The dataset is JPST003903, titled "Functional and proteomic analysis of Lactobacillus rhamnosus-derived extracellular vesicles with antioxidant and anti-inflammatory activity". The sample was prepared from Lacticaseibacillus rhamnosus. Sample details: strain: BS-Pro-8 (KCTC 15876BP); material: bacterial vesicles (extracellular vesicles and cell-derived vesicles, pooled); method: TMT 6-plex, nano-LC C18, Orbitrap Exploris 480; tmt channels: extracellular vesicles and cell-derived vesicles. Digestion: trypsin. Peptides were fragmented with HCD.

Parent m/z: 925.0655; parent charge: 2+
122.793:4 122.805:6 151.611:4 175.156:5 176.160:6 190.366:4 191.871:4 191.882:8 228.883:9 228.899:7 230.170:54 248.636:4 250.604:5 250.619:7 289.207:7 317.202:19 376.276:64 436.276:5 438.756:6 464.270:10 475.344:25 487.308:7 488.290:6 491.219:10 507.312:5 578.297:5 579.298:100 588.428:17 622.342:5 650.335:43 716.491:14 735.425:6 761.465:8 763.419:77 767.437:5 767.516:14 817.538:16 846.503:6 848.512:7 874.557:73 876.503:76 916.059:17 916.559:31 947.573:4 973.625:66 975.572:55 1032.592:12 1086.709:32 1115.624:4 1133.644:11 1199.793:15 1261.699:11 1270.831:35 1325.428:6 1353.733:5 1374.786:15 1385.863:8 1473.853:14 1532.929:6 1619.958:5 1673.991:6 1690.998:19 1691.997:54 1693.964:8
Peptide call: [TMT6plex]-SFDALIVGTQLVK[TMT6plex], 0.99
Monoisotopic mass: 1848.1126 Da
Explained intensity: 79%
Residues the ladder does not order: none
Annotated peaks: 230.170: intact tag; 289.207: a1; 317.202: b1; 376.276: y1; 436.276: a2; 464.270: b2; 475.344: y2; 579.298: b3; 588.428: y3; 622.342: a4; 650.335: b4; 716.491: y4; 735.425: a5; 763.419: b5; 817.538: y5; 848.512: a6; 874.557: y6; 876.503: b6; 916.059: parent-H2O 2+; 916.559: parent-NH3 2+; 947.573: a7; 973.625: y7; 975.572: b7; 1032.592: b8; 1086.709: y8; 1115.624: b9-H2O; 1133.644: b9; 1199.793: y9; 1261.699: b10; 1270.831: y10; 1374.786: b11; 1385.863: y11; 1473.853: b12; 1532.929: y12